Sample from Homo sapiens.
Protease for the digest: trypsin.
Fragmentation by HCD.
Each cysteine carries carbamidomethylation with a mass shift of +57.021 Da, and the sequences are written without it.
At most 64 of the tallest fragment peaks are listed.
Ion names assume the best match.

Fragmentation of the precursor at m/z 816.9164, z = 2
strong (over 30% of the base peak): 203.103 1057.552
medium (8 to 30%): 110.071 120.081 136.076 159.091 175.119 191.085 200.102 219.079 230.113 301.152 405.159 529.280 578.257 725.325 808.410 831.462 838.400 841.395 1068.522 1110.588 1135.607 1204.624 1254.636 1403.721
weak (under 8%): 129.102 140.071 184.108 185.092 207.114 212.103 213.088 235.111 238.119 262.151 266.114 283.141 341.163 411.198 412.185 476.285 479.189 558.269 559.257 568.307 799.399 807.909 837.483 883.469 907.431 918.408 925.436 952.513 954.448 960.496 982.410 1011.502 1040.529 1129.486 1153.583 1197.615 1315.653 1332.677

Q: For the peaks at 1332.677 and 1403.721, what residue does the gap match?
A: Taking the difference yields 71.044, in agreement with alanine (A), residue mass 71.037.

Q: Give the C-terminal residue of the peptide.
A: Arginine, i.e. R.

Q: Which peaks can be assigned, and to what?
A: y1 175.119 | y2 262.151 | y10 1332.677 | y11 1403.721 | b2 230.113 | b3 301.152 | b5 578.257 | b9 1057.552 | b9++ 529.280 | y4-NH3 559.257 | y10-NH3 1315.653 | b2-H2O 212.103 | b2-NH3 213.088 | b3-H2O 283.141 | b9-NH3 1040.529 | p-H2O++ 807.909 | p-NH3++ 808.410 | Imm-H 110.071 | Imm-Y 136.076 | Imm-W 159.091

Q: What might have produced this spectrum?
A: QTAYNKLHTWQSR
Certainty: 98%

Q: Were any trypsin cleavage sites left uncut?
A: Missed after K6; count 1.